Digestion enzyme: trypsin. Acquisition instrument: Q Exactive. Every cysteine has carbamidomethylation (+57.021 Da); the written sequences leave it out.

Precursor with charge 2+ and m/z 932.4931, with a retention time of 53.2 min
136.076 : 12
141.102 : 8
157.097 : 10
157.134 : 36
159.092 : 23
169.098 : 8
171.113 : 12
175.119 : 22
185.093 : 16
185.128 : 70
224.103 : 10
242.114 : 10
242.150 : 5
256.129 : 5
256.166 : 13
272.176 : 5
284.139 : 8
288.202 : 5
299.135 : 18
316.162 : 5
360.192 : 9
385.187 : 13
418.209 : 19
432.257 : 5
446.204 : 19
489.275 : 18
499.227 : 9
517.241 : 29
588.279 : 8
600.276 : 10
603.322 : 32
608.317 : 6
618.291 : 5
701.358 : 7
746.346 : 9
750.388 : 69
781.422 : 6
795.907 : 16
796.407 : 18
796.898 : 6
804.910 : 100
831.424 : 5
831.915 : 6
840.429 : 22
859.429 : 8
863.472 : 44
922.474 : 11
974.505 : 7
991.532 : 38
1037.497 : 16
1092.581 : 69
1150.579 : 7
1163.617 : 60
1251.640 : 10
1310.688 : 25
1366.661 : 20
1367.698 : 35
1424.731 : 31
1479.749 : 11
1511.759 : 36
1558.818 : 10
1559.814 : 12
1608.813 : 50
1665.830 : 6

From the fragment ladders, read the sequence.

The neutral mass calculated from the precursor m/z 932.4931 and charge 2+ is 1862.972 Da.

Beginning at water plus a proton (19.018), read the y ions from the C-terminus:
y1 175.119: +156.101 = R
y2 288.202: +113.083 = L/I
y4 432.257: +144.055 = possibly G + S (order not shown)
y5 489.275: +57.018 = G
y6 603.322: +114.047 = N
y7 750.388: +147.066 = F
y8 863.472: +113.084 = L/I
y9 991.532: +128.060 = Q
y10 1092.581: +101.049 = T
y11 1163.617: +71.036 = A
y12 1310.688: +147.071 = F
y13 1367.698: +57.010 = G
y14 1424.731: +57.033 = G
y15 1511.759: +87.028 = S
y16 1608.813: +97.054 = P
Going from the last y ion to the whole peptide (MH+): 255.17 = possibly R + V (order not shown)

b series, reading in from the N-terminus, initial value a proton (1.007):
b2 185.128: +184.121 = possibly A + L/I (order not shown)
b3 256.166: +71.038 = A
b? 701.358: +445.192 = a gap (residues unknown)

Result: {184.121}APSGGFATQLFNG{144.055}LR, incomplete where a mass is shown. L = Leu or Ile.

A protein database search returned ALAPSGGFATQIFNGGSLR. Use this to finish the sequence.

184.121: AL, 184.121 by calculation
144.055: GS, 144.053 by calculation
Whole peptide: calculated 1862.964 Da, measured 1862.972.

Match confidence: very high
Peak annotations: 141.102 is AP-28 internal, 157.097 is PS-28 internal, 157.134 is a2, 169.098 is AP internal, 175.119 is y1, 185.093 is PS internal, 185.128 is b2, 224.103 is PSG-18 internal, 242.114 is PSG internal, 242.150 is QI internal, 256.129 is APS internal, 256.166 is b3, 288.202 is y2, 299.135 is PSGG internal, 432.257 is y4, 446.204 is PSGGF internal, 489.275 is y5, 517.241 is PSGGFA internal, 603.322 is y6, 701.358 is b8, 750.388 is y7, 795.907 is y16-18^2, 796.407 is y16-18^2+i, 804.910 is y16^2, 831.424 is y17-18^2, 831.915 is y17-17^2, 840.429 is y17^2, 863.472 is y8, 974.505 is y9-17, 991.532 is y9, 1092.581 is y10, 1163.617 is y11, 1310.688 is y12, 1367.698 is y13, 1424.731 is y14, 1511.759 is y15, 1608.813 is y16